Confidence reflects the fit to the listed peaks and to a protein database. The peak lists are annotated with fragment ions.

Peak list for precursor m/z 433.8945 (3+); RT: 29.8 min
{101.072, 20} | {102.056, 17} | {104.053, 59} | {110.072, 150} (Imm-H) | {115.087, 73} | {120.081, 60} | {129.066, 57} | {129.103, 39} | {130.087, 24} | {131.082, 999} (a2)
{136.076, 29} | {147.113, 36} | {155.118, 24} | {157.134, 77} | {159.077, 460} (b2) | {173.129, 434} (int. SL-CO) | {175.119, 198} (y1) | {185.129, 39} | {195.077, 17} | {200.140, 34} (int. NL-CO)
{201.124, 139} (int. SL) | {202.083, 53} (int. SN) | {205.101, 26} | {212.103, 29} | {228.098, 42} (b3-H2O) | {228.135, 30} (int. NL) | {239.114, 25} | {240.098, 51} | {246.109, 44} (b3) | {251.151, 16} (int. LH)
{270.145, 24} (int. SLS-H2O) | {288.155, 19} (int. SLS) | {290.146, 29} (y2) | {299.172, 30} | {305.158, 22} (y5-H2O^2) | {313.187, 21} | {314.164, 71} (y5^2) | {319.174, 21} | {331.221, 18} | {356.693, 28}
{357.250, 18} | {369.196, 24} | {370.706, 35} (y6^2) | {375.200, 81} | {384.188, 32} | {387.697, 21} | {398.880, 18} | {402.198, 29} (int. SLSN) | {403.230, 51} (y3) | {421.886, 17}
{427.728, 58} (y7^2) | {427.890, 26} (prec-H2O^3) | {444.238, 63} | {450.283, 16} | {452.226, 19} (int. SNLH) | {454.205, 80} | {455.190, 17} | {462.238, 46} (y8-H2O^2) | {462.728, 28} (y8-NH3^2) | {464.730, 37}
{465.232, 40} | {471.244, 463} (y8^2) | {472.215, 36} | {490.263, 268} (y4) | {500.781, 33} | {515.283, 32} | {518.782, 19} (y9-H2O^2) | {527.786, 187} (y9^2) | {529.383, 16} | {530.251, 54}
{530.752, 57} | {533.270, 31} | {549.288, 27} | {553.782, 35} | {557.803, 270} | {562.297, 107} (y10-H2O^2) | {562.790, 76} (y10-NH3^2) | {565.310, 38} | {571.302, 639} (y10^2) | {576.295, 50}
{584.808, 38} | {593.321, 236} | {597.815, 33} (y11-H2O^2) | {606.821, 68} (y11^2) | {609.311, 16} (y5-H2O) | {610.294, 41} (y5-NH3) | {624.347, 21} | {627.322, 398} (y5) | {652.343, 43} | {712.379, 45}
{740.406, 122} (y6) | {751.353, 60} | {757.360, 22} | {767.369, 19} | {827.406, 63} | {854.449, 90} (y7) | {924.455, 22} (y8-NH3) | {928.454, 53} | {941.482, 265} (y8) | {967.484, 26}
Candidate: SASLSNLHSLDR, very high
PTMs: none; Error: +2.9 ppm; Protein: Protein chibby homolog 1 (CBY1, Q9Y3M2); Location: 18-29; Precursor neutral mass: 1298.662 Da; Order taken from the database: none

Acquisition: The sample was prepared from Homo sapiens. Recorded for this sample: strain: U2OS; material: cells; method: Q Exactive HF; fraction: F4. Digested with trypsin. Dissociation method: HCD.